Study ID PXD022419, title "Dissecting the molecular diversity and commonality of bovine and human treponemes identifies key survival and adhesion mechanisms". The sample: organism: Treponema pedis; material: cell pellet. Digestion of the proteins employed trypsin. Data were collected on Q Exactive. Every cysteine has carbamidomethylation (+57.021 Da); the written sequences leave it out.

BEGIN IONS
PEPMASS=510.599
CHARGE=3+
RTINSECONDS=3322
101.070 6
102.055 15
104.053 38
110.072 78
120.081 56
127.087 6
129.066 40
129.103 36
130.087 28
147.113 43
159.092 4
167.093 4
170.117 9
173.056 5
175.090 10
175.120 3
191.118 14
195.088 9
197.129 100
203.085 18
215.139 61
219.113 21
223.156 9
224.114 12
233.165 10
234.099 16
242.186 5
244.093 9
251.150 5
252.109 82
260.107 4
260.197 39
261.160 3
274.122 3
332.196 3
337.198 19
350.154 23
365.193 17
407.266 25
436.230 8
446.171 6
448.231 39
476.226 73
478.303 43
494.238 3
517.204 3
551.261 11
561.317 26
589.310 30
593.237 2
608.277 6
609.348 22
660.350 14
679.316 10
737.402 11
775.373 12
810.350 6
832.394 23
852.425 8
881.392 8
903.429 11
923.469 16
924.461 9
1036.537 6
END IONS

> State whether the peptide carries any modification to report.
No reportable modification.

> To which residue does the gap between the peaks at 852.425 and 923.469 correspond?
Taking the difference yields 71.044, in agreement with alanine (A), residue mass 71.037.

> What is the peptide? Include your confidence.
EIGGHIADGAMAFLK
Estimated confidence: very strong

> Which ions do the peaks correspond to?
int. GA-CO 101.070 | a1+ 102.055 | Imm-M 104.053 | Imm-H 110.072 | Imm-F 120.081 | int. GA 129.066 | y1-H2O+ 129.103 | y1-NH3+ 130.087 | y1+ 147.113 | int. GH-CO 167.093 | int. DG 173.056 | int. AM-CO 175.090 | int. AF-CO 191.118 | int. GH 195.088 | int. AM 203.085 | a2+ 215.139 | int. AF 219.113 | int. HI-CO 223.156 | int. FL-CO 233.165 | y2-H2O+ 242.186 | int. ADG 244.093 | int. HI 251.150 | int. GGH 252.109 | int. GAM 260.107 | y2+ 260.197 | int. FL 261.160 | int. AMA 274.122 | int. AFL 332.196 | int. MAF 350.154 | int. IGGH 365.193 | y3+ 407.266 | b5-H2O+ 476.226 | y4+ 478.303 | b5+ 494.238 | b6-H2O+ 589.310 | y5+ 609.348 | b7-H2O+ 660.350 | y7+ 737.402 | b8-H2O+ 775.373 | b9-H2O+ 832.394 | y8+ 852.425 | b10-H2O+ 903.429 | y9+ 923.469 | y10+ 1036.537

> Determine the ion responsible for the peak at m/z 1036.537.
m/z 1036.537 = y10+; the last 10 residues (IADGAMAFLK), charge 1+.

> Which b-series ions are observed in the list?
b5.

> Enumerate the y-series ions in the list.
y1, y2, y3, y4, y5, y7, y8, y9 and y10.

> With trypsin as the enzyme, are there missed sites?
None present.